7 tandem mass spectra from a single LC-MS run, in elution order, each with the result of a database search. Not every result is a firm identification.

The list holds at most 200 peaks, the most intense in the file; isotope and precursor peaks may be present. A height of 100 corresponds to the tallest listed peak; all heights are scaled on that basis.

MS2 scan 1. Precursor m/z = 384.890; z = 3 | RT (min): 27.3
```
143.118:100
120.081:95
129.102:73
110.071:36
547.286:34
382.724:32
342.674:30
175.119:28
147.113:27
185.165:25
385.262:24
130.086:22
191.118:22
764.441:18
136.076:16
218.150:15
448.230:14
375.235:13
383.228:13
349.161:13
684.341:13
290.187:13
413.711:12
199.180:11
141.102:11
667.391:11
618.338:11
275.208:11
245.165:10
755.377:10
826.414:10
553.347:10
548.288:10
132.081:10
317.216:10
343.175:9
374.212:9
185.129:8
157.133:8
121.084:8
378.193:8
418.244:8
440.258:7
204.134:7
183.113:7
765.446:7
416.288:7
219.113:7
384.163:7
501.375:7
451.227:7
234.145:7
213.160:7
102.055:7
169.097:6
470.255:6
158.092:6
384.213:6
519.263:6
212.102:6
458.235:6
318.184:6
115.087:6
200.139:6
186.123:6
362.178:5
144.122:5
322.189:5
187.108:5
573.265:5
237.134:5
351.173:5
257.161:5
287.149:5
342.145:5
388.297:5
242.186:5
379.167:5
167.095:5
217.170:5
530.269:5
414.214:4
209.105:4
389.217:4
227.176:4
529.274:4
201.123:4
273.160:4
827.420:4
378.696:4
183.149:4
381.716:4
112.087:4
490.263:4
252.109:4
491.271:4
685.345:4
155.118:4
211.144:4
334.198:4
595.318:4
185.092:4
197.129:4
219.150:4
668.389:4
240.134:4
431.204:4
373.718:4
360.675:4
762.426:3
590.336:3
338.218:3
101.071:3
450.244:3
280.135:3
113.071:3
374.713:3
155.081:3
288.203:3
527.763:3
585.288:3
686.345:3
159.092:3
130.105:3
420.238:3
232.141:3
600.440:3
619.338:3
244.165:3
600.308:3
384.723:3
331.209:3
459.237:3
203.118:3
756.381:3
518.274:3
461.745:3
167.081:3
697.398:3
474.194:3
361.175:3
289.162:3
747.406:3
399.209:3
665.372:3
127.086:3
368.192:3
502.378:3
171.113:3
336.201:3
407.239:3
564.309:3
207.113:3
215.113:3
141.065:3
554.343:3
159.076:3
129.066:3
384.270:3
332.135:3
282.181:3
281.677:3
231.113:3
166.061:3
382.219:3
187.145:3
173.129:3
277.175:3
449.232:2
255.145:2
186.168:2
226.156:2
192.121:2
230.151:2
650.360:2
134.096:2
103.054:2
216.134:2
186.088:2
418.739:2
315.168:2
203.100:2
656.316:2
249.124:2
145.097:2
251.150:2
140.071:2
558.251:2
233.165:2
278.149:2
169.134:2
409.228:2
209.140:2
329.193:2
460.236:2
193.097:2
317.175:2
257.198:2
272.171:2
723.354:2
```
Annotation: 110.071 -> H immonium | 120.081 -> F immonium | 121.084 -> F immonium isotope | 129.102 -> y1-H2O | 130.086 -> y1-NH3 | 130.105 -> y1-H2O isotope | 143.118 -> a1 | 144.122 -> a1 isotope | 147.113 -> y1 | 171.113 -> b1 | 200.139 -> y2-H2O | 201.123 -> y2-NH3 | 218.150 -> y2 | 277.175 -> y5++ | 290.187 -> a2 | 317.216 -> y3 | 318.184 -> b2 | 334.198 -> y6++ | 336.201 -> HVV internal | 349.161 -> PNH internal | 360.675 -> b6-NH3++ | 361.175 -> b6-NH3++ isotope | 374.212 -> y7-NH3++ | 374.713 -> y7-NH3++ isotope | 382.724 -> y7++ | 383.228 -> y7++ isotope | 389.217 -> b3 | 407.239 -> HVVA internal | 416.288 -> y4 | 418.244 -> y8++ | 448.230 -> PNHV internal | 449.232 -> PNHV internal isotope | 450.244 -> NHVV internal | 553.347 -> y5 | 600.308 -> b5 | 618.338 -> PNHVVA internal | 619.338 -> PNHVVA internal isotope | 650.360 -> y6-NH3 | 667.391 -> y6 | 668.389 -> y6 isotope | 747.406 -> y7-NH3 | 764.441 -> y7 | 765.446 -> y7 isotope
Call: (cam)-IFAPNHVVAK, 70%

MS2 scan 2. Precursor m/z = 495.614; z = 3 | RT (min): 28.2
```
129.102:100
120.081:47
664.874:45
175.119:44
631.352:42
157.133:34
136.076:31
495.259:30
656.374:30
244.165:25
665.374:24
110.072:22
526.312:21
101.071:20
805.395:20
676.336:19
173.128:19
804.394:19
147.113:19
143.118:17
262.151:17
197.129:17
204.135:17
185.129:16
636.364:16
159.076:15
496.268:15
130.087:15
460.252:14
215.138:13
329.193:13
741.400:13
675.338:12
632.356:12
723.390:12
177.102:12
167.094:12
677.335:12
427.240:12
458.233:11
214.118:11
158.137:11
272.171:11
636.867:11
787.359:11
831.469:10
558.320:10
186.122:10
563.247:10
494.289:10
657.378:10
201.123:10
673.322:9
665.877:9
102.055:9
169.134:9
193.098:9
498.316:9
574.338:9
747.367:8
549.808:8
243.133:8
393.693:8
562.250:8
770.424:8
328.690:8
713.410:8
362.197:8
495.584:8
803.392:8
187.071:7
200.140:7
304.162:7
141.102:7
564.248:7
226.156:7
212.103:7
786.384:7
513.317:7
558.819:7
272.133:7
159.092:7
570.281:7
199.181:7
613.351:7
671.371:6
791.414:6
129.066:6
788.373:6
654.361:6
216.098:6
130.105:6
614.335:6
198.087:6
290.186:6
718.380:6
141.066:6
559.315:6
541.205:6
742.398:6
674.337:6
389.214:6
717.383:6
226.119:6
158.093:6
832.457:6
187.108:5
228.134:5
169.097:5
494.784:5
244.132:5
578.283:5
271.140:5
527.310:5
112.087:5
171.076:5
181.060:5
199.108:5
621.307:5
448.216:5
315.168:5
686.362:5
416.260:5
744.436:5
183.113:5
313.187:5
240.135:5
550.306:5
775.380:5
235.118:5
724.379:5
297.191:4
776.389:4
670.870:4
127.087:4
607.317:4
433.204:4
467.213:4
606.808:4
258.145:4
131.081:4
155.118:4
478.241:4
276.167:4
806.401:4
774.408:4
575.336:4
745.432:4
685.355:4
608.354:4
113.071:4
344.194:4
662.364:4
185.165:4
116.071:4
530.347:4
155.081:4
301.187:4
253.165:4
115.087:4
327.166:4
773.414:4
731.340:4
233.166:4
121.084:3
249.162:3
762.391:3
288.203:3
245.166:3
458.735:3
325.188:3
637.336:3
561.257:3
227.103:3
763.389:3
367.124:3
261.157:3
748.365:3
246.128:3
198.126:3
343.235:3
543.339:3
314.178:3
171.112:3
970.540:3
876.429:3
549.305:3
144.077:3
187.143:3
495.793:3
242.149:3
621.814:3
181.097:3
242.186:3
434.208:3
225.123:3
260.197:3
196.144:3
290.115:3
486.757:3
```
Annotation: 101.071 -> Q immonium | 112.087 -> R-NH3 immonium | 158.093 -> y1-NH3 | 175.119 -> y1 | 177.102 -> b3-NH3++ | 288.203 -> y2 | 362.197 -> b7-H2O++ | 416.260 -> y4 | 427.240 -> b4 | 498.316 -> a5 | 526.312 -> b5 | 527.310 -> b5 isotope | 549.305 -> y12-H2O++ | 549.808 -> y12-NH3++ | 550.306 -> y12-NH3++ isotope | 558.320 -> y12++ | 558.819 -> y12++ isotope | 574.338 -> y6 | 575.336 -> y6 isotope | 613.351 -> y7-H2O | 614.335 -> y7-NH3 | 631.352 -> y7 | 632.356 -> y7 isotope | 636.364 -> y14++ | 636.867 -> y14++ isotope | 637.336 -> b6-NH3 | 654.361 -> b6 | 713.410 -> a7 | 723.390 -> b7-H2O | 724.379 -> b7-NH3 | 741.400 -> b7 | 742.398 -> b7 isotope | 744.436 -> y8 | 745.432 -> y8 isotope | 831.469 -> y9
Call: (cam)-RVGGVQSLGGTGALR, 55%

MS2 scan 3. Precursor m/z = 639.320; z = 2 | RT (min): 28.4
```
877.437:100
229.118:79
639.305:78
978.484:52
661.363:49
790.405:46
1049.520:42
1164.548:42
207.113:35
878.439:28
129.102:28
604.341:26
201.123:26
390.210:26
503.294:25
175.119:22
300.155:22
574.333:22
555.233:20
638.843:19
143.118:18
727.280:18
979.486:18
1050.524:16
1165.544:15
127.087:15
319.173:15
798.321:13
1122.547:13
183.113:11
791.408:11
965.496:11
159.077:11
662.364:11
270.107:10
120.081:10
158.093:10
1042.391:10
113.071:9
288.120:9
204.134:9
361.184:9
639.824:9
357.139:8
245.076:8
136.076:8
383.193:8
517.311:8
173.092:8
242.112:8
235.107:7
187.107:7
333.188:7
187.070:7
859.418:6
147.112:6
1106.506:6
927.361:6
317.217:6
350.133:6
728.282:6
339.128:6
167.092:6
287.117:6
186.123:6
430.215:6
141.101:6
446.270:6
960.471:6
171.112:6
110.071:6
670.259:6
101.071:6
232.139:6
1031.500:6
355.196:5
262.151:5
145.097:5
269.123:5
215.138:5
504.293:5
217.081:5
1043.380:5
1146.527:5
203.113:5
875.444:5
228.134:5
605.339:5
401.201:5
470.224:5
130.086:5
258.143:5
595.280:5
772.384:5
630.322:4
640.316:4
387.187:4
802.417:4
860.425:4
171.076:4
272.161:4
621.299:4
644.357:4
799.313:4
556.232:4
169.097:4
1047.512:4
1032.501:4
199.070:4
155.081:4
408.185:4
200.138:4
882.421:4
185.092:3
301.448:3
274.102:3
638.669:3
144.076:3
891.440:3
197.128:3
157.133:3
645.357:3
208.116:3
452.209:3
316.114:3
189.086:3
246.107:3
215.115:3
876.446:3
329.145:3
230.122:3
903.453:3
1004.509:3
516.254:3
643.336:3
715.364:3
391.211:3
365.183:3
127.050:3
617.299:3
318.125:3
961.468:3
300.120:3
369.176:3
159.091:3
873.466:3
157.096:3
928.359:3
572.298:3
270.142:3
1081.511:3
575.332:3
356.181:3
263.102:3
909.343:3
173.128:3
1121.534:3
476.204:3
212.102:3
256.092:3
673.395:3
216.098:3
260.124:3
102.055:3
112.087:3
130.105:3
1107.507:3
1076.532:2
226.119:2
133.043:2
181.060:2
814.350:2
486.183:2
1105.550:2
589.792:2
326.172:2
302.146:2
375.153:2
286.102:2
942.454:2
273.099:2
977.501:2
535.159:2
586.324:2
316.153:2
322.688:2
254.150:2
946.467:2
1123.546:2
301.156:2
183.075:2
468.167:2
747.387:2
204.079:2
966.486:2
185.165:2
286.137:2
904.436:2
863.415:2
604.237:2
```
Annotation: none made
Call: none found

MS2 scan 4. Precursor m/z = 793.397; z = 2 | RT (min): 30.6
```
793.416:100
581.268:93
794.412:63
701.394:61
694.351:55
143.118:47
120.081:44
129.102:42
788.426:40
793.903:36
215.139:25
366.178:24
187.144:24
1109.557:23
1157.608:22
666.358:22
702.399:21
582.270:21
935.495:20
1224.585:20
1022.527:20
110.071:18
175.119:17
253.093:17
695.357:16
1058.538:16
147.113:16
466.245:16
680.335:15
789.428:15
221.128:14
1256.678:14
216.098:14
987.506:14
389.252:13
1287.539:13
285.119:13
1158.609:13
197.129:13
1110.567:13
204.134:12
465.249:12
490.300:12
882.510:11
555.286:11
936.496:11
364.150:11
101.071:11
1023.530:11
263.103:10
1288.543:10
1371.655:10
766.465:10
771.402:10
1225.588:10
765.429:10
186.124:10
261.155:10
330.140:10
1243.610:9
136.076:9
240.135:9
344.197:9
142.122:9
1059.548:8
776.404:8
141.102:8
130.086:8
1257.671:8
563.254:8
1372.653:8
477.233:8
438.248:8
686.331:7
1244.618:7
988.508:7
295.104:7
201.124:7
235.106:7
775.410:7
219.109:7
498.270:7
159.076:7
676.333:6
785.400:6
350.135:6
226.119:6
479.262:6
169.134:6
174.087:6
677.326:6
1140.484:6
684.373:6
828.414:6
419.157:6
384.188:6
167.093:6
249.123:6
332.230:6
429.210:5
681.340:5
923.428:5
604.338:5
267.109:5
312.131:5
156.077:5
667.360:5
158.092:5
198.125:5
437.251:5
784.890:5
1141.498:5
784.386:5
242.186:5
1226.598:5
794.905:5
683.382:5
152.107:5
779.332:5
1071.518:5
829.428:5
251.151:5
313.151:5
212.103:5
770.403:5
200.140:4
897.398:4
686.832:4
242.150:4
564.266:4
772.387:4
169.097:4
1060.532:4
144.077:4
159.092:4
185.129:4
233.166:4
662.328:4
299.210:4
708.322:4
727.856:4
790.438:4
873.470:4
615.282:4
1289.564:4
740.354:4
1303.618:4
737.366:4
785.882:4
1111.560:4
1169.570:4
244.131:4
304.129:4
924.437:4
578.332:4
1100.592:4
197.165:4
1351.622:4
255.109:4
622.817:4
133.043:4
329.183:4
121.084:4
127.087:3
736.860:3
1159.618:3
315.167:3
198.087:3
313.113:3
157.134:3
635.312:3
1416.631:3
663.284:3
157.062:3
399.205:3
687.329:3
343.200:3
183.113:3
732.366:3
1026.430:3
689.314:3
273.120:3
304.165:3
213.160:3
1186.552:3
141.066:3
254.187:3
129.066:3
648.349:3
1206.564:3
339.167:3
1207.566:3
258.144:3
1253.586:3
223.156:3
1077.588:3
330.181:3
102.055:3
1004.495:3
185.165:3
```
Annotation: 120.081 -> F immonium | 121.084 -> F immonium isotope | 129.102 -> y1-H2O | 130.086 -> y1-NH3 | 147.113 -> y1 | 187.144 -> a2 | 197.129 -> b2-H2O | 215.139 -> b2 | 255.109 -> NTG-H2O internal | 273.120 -> NTG internal | 313.151 -> PNT internal | 332.230 -> y2 | 344.197 -> b3-H2O | 350.135 -> FDS internal | 364.150 -> TFD internal | 389.252 -> y3 | 477.233 -> b4 | 490.300 -> y4 | 555.286 -> y10++ | 564.266 -> b5 | 604.338 -> y5 | 677.326 -> y12-H2O++ | 683.382 -> y6-H2O | 684.373 -> y6-NH3 | 686.331 -> y12++ | 686.832 -> y12++ isotope | 687.329 -> y12++ 2nd isotope | 701.394 -> y6 | 702.399 -> y6 isotope | 727.856 -> y13-H2O++ | 736.860 -> y13++ | 737.366 -> y13++ isotope | 771.402 -> y7-NH3 | 784.386 -> prec-H2O++ | 784.890 -> prec-H2O++ isotope | 788.426 -> y7 | 789.428 -> y7 isotope | 790.438 -> y7 2nd isotope | 935.495 -> y8 | 936.496 -> y8 isotope | 1022.527 -> y9 | 1023.530 -> y9 isotope | 1109.557 -> y10 | 1110.567 -> y10 isotope | 1206.564 -> y11-H2O | 1207.566 -> y11-H2O isotope | 1224.585 -> y11 | 1225.588 -> y11 isotope | 1226.598 -> y11 2nd isotope | 1371.655 -> y12 | 1372.653 -> y12 isotope
Call: LTFDSSFSPNTGK(cam)K, 75%

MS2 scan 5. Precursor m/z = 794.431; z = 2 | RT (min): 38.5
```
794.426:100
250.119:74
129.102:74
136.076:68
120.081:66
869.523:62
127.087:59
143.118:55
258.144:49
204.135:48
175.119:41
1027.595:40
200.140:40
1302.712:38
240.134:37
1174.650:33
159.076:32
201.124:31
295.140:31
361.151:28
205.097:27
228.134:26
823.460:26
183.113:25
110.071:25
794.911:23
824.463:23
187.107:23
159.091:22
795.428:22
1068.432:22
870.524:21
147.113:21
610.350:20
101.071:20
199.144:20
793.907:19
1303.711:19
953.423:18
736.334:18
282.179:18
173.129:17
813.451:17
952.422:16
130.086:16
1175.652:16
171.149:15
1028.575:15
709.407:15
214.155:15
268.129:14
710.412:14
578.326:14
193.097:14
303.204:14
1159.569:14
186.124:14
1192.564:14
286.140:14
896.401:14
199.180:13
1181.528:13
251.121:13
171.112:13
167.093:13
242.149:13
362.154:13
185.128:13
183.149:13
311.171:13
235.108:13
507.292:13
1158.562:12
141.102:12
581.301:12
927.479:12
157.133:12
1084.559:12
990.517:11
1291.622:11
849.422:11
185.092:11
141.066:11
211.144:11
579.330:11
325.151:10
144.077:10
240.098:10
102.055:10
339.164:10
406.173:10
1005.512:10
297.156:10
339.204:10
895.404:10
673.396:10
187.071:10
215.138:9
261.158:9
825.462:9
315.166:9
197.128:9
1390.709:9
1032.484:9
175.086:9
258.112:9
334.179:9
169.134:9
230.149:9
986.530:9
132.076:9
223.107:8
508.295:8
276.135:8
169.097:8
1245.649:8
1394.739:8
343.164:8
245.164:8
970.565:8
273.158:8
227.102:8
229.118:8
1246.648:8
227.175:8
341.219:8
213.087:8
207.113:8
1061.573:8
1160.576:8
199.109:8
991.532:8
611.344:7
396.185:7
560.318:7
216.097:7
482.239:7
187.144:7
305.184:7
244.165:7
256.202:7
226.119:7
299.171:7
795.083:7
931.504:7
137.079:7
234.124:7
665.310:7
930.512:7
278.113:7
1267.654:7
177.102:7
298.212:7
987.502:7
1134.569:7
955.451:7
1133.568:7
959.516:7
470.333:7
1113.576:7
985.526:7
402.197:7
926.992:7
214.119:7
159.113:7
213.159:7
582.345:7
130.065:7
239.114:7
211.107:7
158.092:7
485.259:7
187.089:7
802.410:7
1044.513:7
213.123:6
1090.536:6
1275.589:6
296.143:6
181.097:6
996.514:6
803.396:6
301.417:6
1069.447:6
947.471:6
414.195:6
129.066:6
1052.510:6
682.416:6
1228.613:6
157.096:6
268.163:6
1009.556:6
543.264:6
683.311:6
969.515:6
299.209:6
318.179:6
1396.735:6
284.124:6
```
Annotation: 120.081 -> F immonium | 158.092 -> y1-NH3 | 159.076 -> a1 | 175.119 -> y1 | 228.134 -> VGA internal | 258.144 -> a2 | 268.129 -> b2-H2O | 276.135 -> GAF internal | 286.140 -> b2 | 315.166 -> a3 | 325.151 -> b3-H2O | 341.219 -> INL internal | 343.164 -> b3 | 396.185 -> b4-H2O | 414.195 -> b4 | 543.264 -> b5-H2O | 560.318 -> y5 | 673.396 -> y6 | 794.426 -> prec++ | 869.523 -> y8 | 870.524 -> y8 isotope | 970.565 -> y9 | 1027.595 -> y10 | 1174.650 -> y11 | 1175.652 -> y11 isotope | 1302.712 -> y13 | 1303.711 -> y13 isotope | 1396.735 -> b14-NH3
Call: E(cam)VGAFGTPVINLGTR, 50% or (cam)-EVGAFGTPVINLGTR, 35%
Localization is not certain.
From protein: Bifunctional UDP-N-acetylglucosamine 2-epimerase/N-acetylmannosamine kinase (GNE, A0A5F5PZU5)

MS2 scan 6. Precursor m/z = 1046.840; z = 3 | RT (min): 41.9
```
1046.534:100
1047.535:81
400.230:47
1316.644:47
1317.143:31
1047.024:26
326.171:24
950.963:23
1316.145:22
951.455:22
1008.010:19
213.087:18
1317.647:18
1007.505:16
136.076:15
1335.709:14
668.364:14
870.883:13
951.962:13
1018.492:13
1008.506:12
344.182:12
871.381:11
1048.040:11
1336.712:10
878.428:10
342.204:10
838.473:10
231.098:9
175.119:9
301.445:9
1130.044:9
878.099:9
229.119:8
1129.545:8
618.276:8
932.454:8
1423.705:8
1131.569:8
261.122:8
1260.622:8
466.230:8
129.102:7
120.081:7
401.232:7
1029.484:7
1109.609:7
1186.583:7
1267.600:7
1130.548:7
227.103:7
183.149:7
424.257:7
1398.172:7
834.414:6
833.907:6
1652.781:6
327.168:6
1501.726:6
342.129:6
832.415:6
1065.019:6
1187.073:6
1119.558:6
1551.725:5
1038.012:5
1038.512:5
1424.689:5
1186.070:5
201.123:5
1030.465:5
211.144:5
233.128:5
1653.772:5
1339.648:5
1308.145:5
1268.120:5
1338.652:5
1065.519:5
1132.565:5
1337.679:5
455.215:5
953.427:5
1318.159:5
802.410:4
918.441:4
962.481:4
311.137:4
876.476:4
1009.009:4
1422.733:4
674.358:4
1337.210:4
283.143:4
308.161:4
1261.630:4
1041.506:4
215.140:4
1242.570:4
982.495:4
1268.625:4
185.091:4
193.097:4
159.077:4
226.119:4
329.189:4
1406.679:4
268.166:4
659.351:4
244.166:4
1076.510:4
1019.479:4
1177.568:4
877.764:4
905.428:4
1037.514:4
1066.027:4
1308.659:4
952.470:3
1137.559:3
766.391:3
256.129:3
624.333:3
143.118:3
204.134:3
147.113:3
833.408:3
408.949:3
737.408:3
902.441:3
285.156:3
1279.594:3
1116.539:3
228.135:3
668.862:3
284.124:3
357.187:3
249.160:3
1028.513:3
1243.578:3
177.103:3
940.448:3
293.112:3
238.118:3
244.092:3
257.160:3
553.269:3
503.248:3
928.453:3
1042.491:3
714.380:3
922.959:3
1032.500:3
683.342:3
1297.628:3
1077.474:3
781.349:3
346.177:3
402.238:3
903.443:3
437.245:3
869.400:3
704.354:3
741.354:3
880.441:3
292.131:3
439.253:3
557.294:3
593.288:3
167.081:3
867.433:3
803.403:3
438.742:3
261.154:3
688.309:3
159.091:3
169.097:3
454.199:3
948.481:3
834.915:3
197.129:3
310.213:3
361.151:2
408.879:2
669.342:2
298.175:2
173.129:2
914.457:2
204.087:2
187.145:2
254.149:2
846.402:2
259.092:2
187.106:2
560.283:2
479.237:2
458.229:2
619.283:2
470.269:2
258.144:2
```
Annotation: 136.076 -> Y immonium | 159.091 -> W immonium | 175.119 -> y1 | 183.149 -> IP-CO internal | 187.145 -> TI-CO internal | 197.129 -> TI-H2O internal | 201.123 -> DI-CO internal | 211.144 -> IP internal | 213.087 -> b2-H2O | 215.140 -> TI internal | 226.119 -> PQ internal | 227.103 -> PE internal | 229.119 -> DI internal | 231.098 -> b2 | 233.128 -> YP-CO internal | 261.122 -> YP internal | 326.171 -> b3-H2O | 344.182 -> b3 | 400.230 -> y3 | 401.232 -> y3 isotope | 402.238 -> y3 2nd isotope | 455.215 -> EDIP internal | 503.248 -> PYLE internal | 560.283 -> PHPEV internal | 618.276 -> PYLED internal | 619.283 -> PYLED internal isotope | 833.907 -> y13++ | 834.414 -> y13++ isotope | 834.915 -> y13++ 2nd isotope | 880.441 -> b7 | 902.441 -> y14++ | 928.453 -> y7 | 950.963 -> y15++ | 1007.505 -> y16++ | 1008.010 -> y16++ isotope | 1008.506 -> y16++ 2nd isotope | 1009.009 -> y16++ 3rd isotope | 1065.019 -> y17++ | 1065.519 -> y17++ isotope | 1066.027 -> y17++ 2nd isotope | 1129.545 -> y18++ | 1130.044 -> y18++ isotope | 1130.548 -> y18++ 2nd isotope | 1177.568 -> y19-NH3++ | 1186.070 -> y19++ | 1267.600 -> y20++ | 1316.145 -> y21++ | 1316.644 -> b11-H2O | 1317.647 -> b11-H2O isotope | 1423.705 -> y11-NH3 | 1551.725 -> y12-H2O
Call: ETIYPYLEDIPHPEVNWIPC(cam)RDPQR via the M+1 peak, 99%
Intensity explained: 34% | Order taken from the database: E1-T2, P13-I18, P19-D22, P23-Q24

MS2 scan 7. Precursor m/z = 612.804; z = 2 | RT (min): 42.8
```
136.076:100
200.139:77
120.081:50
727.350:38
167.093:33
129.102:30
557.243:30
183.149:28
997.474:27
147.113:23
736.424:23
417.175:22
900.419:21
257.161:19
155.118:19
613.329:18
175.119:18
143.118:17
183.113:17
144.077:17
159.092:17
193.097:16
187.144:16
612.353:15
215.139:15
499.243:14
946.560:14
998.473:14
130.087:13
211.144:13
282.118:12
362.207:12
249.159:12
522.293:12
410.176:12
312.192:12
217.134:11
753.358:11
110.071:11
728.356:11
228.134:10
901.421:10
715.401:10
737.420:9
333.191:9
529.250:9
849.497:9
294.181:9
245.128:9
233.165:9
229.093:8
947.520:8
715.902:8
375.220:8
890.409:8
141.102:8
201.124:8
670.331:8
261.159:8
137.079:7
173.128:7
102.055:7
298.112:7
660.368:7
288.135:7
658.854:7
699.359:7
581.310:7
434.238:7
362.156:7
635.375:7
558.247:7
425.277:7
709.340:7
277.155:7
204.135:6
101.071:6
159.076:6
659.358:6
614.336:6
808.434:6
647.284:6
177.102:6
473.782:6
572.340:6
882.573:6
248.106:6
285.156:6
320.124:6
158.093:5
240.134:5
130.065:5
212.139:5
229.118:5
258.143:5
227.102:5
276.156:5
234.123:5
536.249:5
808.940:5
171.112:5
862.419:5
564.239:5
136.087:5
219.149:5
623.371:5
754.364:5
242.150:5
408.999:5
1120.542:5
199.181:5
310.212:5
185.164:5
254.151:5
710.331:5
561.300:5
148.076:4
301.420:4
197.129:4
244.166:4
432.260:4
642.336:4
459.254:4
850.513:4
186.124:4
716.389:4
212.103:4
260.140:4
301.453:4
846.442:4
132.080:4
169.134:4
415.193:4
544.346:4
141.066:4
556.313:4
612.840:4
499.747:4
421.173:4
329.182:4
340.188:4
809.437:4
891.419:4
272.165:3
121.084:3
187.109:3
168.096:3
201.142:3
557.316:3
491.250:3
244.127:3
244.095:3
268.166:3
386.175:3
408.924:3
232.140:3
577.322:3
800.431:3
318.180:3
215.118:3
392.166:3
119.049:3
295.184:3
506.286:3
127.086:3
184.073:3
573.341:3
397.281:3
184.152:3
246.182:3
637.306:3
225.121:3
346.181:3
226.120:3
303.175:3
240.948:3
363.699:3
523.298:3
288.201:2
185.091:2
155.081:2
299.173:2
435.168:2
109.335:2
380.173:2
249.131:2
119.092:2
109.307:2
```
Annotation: 120.081 -> F immonium | 121.084 -> F immonium isotope | 129.102 -> y1-H2O | 130.087 -> y1-NH3 | 147.113 -> y1 | 159.092 -> W immonium | 200.139 -> a2 | 201.142 -> a2 isotope | 228.134 -> b2 | 333.191 -> y2 | 417.175 -> PFD(cam) internal | 421.173 -> D(cam)FT internal | 434.238 -> y3 | 499.243 -> y7++ | 499.747 -> y7++ isotope | 581.310 -> y4 | 753.358 -> y5 | 754.364 -> y5 isotope | 900.419 -> y6 | 901.421 -> y6 isotope | 997.474 -> y7 | 998.473 -> y7 isotope
Call: NLPFD(cam)FTWK, 75%

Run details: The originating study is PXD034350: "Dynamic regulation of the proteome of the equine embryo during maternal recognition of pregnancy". The specimen is from Equus caballus. The study examines how the proteome and transcriptome of the equine embryo change during maternal recognition of pregnancy. Embryos were collected by uterine flushing from mares on days 10 to 13 after ovulation, and proteins were compared mainly between small (≤5 mm) and large (≥7 mm) embryos. Conditions of this sample: material: embryo (conceptus). The digestion used trypsin. The instrument was Q Exactive HF, and the fragmentation method was HCD.